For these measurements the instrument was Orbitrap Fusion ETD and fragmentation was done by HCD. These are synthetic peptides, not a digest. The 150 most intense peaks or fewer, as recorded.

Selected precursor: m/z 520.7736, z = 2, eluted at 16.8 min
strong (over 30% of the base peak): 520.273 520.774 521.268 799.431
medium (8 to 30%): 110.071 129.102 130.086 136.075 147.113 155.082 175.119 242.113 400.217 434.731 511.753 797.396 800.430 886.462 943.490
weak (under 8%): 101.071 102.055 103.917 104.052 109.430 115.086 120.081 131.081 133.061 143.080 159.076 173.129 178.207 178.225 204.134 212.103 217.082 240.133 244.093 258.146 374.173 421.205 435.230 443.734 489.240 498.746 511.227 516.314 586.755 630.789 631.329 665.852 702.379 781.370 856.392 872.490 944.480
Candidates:
- PGSPADNAALK | secure, 99%
Mods: none; Formula: C44H73N13O16; Theoretical neutral mass: 1039.5298 Da; Precursor mass error: +2.7 ppm; Intensity explained: 67%; Backbone bonds with an ion: 6 of 10; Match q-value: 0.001; Neutral mass: 1039.533 Da; Stretches of unproven order: A5-D6, N7-L10
What each peak is:
AA-28 internal: 115.09
y_1-18: 129.10
y_1-17: 130.09
AA internal: 143.08
y_1: 147.11
b_2: 155.08
b_3: 242.11
y_8^2: 400.22
y_9-18^2: 434.73
y_9-18^2 isotope: 435.23
y_9^2: 443.73
y_5: 516.31
precursor^2: 520.77
precursor^2 isotope: 521.27
y_7: 702.38
y_8: 799.43
y_8 isotope: 800.43
y_9: 886.46
y_10: 943.49
y_10 isotope: 944.48